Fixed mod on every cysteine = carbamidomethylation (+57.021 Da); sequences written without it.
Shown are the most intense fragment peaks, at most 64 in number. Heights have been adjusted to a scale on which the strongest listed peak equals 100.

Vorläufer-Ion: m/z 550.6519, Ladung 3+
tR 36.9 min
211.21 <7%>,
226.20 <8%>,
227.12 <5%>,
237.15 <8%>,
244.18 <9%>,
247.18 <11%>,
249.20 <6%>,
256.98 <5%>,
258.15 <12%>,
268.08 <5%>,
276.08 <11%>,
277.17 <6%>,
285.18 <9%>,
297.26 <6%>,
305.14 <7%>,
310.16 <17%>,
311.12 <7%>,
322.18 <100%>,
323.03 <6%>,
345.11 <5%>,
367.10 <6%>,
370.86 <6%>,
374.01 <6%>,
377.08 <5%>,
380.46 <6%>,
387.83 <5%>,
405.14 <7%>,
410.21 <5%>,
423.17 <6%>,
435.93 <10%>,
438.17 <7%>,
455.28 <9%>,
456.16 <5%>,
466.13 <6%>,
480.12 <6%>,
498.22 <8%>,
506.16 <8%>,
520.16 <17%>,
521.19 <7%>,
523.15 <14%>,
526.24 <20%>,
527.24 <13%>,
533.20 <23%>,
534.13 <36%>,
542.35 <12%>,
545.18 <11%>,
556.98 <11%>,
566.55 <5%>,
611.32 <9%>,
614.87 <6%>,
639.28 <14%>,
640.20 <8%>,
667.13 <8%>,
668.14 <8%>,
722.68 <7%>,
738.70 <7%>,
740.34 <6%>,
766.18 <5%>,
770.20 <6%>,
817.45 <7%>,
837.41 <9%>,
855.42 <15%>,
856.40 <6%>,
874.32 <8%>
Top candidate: QRVAALTDKFPLYK [high]
Chemical formula: C77H124N20O20 | Calculated mass: 1648.9301 Da | Precursor error: +2.3 ppm | Explained intensity: 26% | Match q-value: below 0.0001 | Protein match: Serine hydroxymethyltransferase (glyA, P39148) | Protein positions: 398-411 | Taxon: Bacillus subtilis | Order not fixed by the main ion series: Q1-R2, V3-A4, Y13-K14
Peak annotations: 310.16 y2, 423.17 y3, 520.16 y4, 667.13 y5, 285.18 b2, 455.28 b4, 526.24 b5, 639.28 b6, 740.34 b7, 370.86 b7^2+, 855.42 b8, 837.41 b8-H2O, 556.98 b10-H2O^2+, 611.32 a6, 521.19 y4 13C, 856.40 b8 13C

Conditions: This sample is of Bacillus subtilis subsp. subtilis NCIB 3610 = ATCC 6051 = DSM 10 origin. Sample details: strain: NCIB 3610; material: pellicle biofilm cells; time: 32 h. The protease here was trypsin. The fragmentation method was HCD. Fragments were measured at unit resolution, so match them within 0.5 m/z.